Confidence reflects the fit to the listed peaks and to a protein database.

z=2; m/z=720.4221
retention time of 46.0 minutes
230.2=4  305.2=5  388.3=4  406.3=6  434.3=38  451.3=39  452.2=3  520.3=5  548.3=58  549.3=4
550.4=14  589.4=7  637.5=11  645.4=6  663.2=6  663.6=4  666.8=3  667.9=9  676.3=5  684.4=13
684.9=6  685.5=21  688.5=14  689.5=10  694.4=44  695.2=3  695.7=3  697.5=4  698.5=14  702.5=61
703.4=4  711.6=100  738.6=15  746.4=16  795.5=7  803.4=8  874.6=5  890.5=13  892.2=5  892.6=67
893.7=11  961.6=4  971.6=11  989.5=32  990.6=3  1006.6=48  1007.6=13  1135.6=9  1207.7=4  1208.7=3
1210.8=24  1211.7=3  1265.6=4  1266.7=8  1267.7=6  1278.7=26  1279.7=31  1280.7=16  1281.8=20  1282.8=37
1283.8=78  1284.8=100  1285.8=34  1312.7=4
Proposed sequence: (+304.21)-ENPTGSVK(+304.21)
ID confidence: 99%
Not ruled out: nothing close
PTMs: a TMTpro tag on the N-terminus and a TMTpro tag on K8
Precursor error: +1.4 ppm
Intensity explained: 48%
Backbone bonds with an ion: 7 of 7
Source protein: Putative secreted protease (KY5_3060c, A0A291Q939)
Organism: Streptomyces formicae
Explained peaks:
230.2=4[?]  305.2=5[?]  388.3=4[?]  406.3=6[a1+]  434.3=38[b1+]  451.3=39[y1+]  452.2=3[y1+ isotope]  520.3=5[a2+]  548.3=58[b2+]  549.3=4[b2+ isotope]
550.4=14[y2+]  589.4=7[?]  637.5=11[y3+]  645.4=6[b3+]  663.2=6[?]  663.6=4[?]  666.8=3[?]  667.9=9[?]  676.3=5[?]  684.4=13[?]
684.9=6[?]  685.5=21[?]  688.5=14[?]  689.5=10[?]  694.4=44[y4+]  695.2=3[y4+ isotope]  695.7=3[?]  697.5=4[?]  698.5=14[?]  702.5=61[?]
703.4=4[?]  711.6=100[p-H2O++]  738.6=15[?]  746.4=16[b4+]  795.5=7[y5+]  803.4=8[b5+]  874.6=5[y6-H2O+]  890.5=13[b6+]  892.2=5[?]  892.6=67[y6+]
893.7=11[y6+ isotope]  961.6=4[a7+]  971.6=11[b7-H2O+]  989.5=32[b7+]  990.6=3[b7+ isotope]  1006.6=48[y7+]  1007.6=13[y7+ isotope]  1135.6=9[?]  1207.7=4[?]  1208.7=3[?]
1210.8=24[?]  1211.7=3[?]  1265.6=4[?]  1266.7=8[?]  1267.7=6[?]  1278.7=26[?]  1279.7=31[?]  1280.7=16[?]  1281.8=20[?]  1282.8=37[?]
1283.8=78[?]  1284.8=100[?]  1285.8=34[?]  1312.7=4[?]

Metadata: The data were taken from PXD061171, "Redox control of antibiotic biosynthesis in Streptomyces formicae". Origin (species): Streptomyces formicae. The sample: material: whole-cell biomass; medium: SFM agar; time: 5 days growth. Digestion: trypsin. For these measurements the instrument was Orbitrap Eclipse and fragmentation was done by CID. Fragment tolerance: 0.5 m/z.